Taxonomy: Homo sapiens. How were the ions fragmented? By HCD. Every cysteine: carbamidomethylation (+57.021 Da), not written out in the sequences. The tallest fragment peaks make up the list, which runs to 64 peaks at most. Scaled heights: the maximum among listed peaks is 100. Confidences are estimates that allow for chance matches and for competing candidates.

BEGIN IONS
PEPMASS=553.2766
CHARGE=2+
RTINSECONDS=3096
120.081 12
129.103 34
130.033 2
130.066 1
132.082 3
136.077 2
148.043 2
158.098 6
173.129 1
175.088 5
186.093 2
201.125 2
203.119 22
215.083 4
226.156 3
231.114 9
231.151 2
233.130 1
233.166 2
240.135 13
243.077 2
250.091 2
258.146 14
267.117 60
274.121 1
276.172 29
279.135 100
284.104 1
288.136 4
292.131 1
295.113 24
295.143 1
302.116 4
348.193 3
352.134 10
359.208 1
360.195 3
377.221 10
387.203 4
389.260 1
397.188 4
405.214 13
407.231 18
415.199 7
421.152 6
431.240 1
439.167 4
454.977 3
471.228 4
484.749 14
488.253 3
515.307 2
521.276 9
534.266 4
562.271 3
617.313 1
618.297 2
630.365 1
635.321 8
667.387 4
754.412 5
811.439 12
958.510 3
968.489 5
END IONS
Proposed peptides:
1) M[+15.9949]FGSLFKPY | confident, 99%
Formula: C54H76N10O13S
Intensity explained: 69%
Source protein: Pleckstrin homology domain-containing family G member 5 (PLEKHG5, O94827)
Stretches of unproven order: L5-F6, P8-Y9
Peak annotations:
y2	279.135
y3	407.231
y5	667.387
y6	754.412
y7	811.439
y8	958.510
b2	295.113
b3	352.134
b4	439.167
b2-CH4SO	231.114
b3-CH4SO	288.136
b4-H2O	421.152
b5-CH4SO	488.253
b6-CH4SO	635.321
a2	267.117
parent-CH4SO^2	521.276
internal SL-CO	173.129
internal SL	201.125
internal KP	226.156
internal GSL-H2O	240.135
internal GSL	258.146
internal FGS-H2O	274.121
internal FK	276.172
internal FGS	292.131
internal SLF	348.193
internal LFK	389.260
internal FGSL	405.214
immonium F	120.081
immonium Y	136.077